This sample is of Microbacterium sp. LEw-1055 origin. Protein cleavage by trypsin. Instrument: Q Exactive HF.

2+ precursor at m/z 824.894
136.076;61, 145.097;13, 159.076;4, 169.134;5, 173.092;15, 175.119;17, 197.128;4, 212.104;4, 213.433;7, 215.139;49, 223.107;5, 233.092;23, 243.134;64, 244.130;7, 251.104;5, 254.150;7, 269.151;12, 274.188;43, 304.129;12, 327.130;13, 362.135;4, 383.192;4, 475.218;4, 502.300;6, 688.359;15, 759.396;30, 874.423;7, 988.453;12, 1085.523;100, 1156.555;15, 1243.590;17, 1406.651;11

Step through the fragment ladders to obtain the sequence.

Precursor record: m/z 824.894 | charge 2+ | neutral mass 1647.773 Da.

From a start of water plus a proton (19.018), the y ions read from the C-terminal end:
y1 175.119: +156.101 = R
y2 274.188: +99.069 = V
y4 502.300: +228.112 = a gap that could be D + L/I, or E + V, or M + P
y6 688.359: +186.059 = a gap that could be A + D, or E + G
y7 759.396: +71.037 = A
y8 874.423: +115.027 = D
y9 988.453: +114.030 = N
y10 1085.523: +97.070 = P
y11 1156.555: +71.032 = A
y12 1243.590: +87.035 = S
y13 1406.651: +163.061 = Y
Final y -> MH+: 242.13 = a gap that could be E + L/I, or K + N

That gives [gap 242.13]YSAPNDA[gap 186.059][gap 228.112]VR; these steps do not settle the rest.

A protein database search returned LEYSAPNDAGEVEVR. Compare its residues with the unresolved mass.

LE accounts for the 242.13 gap (calc. 242.127).
GE accounts for the 186.059 gap (calc. 186.064).
VE accounts for the 228.112 gap (calc. 228.111).
Calculated mass 1647.774 Da; observed 1647.773 Da.

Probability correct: 99%
Peaks accounted for: 1085.523 -> y10, 243.134 -> b2, 136.076 -> imm(Y), 215.139 -> a2, 274.188 -> y2, 759.396 -> y7, 233.092 -> internal-YS-H2O, 1243.590 -> y12, 175.119 -> y1, 688.359 -> y6, 1156.555 -> y11, 327.130 -> internal-PND, 988.453 -> y9, 1406.651 -> y13, 874.423 -> y8, 502.300 -> y4, 251.104 -> internal-YS, 223.107 -> internal-YS-CO, 475.218 -> b4-H2O, 159.076 -> internal-SA, 212.104 -> internal-PN